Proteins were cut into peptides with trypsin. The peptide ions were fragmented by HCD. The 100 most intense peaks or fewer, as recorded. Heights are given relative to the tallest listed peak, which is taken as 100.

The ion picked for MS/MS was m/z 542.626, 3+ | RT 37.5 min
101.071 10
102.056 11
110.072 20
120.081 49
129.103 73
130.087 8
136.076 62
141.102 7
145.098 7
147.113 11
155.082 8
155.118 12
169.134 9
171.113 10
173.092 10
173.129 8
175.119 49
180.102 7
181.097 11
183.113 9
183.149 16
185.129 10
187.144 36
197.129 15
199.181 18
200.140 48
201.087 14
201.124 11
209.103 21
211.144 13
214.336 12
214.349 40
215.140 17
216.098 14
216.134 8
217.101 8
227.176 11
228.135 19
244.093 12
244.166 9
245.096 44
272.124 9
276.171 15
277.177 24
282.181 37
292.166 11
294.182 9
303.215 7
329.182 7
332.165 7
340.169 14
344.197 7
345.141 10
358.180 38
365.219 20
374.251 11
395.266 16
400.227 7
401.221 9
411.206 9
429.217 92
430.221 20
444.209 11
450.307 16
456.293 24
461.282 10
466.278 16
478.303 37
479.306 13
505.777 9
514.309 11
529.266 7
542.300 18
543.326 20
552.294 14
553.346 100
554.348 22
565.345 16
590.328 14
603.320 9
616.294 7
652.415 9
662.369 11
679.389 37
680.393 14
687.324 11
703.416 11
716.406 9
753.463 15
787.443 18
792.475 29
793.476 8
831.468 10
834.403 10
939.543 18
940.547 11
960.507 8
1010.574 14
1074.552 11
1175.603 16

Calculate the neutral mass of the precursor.
1624.856 Da [(m/z − 1.00728) × 3].

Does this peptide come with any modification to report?
No, nothing to report.

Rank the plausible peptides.
SKEAEAAFLNVYKR
Confidence: 99%
Lower-ranked matches: none in contention

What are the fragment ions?
102.056 [Imm-E], 120.081 [Imm-F], 136.076 [Imm-Y], 173.092 [b3 2+], 175.119 [y1], 216.134 [b2], 272.124 [internal-AEA], 303.215 [y2], 466.278 [y3], 565.345 [y4], 616.294 [b6], 662.369 [y5-NH3], 679.389 [y5], 680.393 [y5 isotope], 792.475 [y6], 793.476 [y6 isotope], 834.403 [b8], 939.543 [y7], 940.547 [y7 isotope], 1010.574 [y8]
Apparently also in the isolation window: TLNEADC[+57.0215]ATVPPAIR/3 at m/z 543.28, with 215.140 [b2], 329.182 [b3], 456.293 [y4], 529.266 [b5], 553.346 [y5], 652.415 [y6], 753.463 [y7]